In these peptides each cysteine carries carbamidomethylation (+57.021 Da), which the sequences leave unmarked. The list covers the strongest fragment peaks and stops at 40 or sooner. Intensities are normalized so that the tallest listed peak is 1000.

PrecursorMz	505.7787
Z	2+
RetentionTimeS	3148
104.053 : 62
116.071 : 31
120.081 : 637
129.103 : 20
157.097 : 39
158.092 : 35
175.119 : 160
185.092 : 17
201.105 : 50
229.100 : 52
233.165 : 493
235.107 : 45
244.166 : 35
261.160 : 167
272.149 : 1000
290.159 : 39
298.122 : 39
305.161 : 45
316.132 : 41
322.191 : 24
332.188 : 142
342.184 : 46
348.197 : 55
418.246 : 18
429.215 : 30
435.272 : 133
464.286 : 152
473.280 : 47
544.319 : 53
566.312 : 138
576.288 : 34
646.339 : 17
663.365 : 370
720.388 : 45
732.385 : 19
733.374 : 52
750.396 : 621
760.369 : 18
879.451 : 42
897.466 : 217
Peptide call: IFSPMLFR [0.99]
Mods: none
Precursor error: +0.9 ppm
Matched intensity: 72%
Bond coverage: 7 of 7
Protein: Phosphatidylinositol 3-kinase regulatory subunit alpha (PIK3R1, P27986)
Residues: 267-274
Fragment matches: Imm-M (104.053) | Imm-F (120.081) | SP-28 internal (157.097) | y1-17 (158.092) | y1 (175.119) | SP internal (185.092) | PM-28 internal (201.105) | PM internal (229.100) | a2 (233.165) | FS internal (235.107) | b2 (261.160) | SPM-18 internal (298.122) | y2-17 (305.161) | SPM internal (316.132) | y2 (322.191) | y5^2 (332.188) | PML internal (342.184) | y3-17 (418.246) | SPML internal (429.215) | y3 (435.272) | y4 (566.312) | b5 (576.288) | y5-17 (646.339) | y5 (663.365) | y6-18 (732.385) | y6-17 (733.374) | y6 (750.396) | y7-18 (879.451) | y7 (897.466)

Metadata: The sample derives from Homo sapiens. The protein sample was treated with trypsin for digestion. MS/MS on Q Exactive, fragmentation by HCD.